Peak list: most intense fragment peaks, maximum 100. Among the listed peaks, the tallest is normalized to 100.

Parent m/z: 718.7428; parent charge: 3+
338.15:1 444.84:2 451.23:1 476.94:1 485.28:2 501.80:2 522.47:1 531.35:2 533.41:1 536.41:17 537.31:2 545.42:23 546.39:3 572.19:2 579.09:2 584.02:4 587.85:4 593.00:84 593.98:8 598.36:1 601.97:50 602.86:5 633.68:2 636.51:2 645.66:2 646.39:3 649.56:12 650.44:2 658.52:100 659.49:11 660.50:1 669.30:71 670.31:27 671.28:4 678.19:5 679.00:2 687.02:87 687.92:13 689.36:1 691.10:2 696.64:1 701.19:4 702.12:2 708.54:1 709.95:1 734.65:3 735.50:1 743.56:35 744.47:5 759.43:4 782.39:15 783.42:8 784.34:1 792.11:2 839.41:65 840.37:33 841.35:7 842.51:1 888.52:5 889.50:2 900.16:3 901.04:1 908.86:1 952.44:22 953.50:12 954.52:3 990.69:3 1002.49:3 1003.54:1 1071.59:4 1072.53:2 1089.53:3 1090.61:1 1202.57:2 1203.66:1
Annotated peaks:
ion	m/z
y3	485.28
b2	531.35
b7 2+	545.42
b8-H2O 2+	593.00
b8 2+	601.97
b3	646.39
b9-H2O 2+	649.56
b9 2+	658.52
y5	669.30
y5 isotope	670.31
b10 2+	687.02
b11 2+	743.56
b4	759.43
y6	782.39
y6 isotope	783.42
b12 2+	792.11
y7	839.41
y7 isotope	840.37
b5	888.52
b5 isotope	889.50
b14-H2O 2+	900.16
y8	952.44
y8 isotope	953.50
b15 2+	990.69
b6	1002.49
b6 isotope	1003.54
b7-H2O	1071.59
b7-H2O isotope	1072.53
b7	1089.53
b7 isotope	1090.61
b8	1202.57
b8 isotope	1203.66
Ranked matches:
- (tmtpro)-LLDLENSLLGLPSFYR, 0.99
PTMs: a TMTpro tag on the N-terminus
Molecular formula: C94[13C]7H161N21[15N]2O28
Bond coverage: 13 of 15
Species: Homo sapiens
Measured neutral mass: 2153.207 Da
Order not fixed by the main ion series: L1-L2, F14-Y15

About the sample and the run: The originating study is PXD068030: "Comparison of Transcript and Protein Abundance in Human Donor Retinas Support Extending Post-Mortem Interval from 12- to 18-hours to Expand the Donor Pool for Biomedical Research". Organism of origin: Homo sapiens. Sample details: material: retina (macular punch inferior to fovea); mixed in multiplex: post-mortem interval 12 h and 18 h, 7 donors; fraction: high pH fraction 34% acetonitrile. Peptides were produced with trypsin as the protease. The instrument was Orbitrap Eclipse, and the fragmentation method was CID. Fragment tolerance: 0.5 m/z.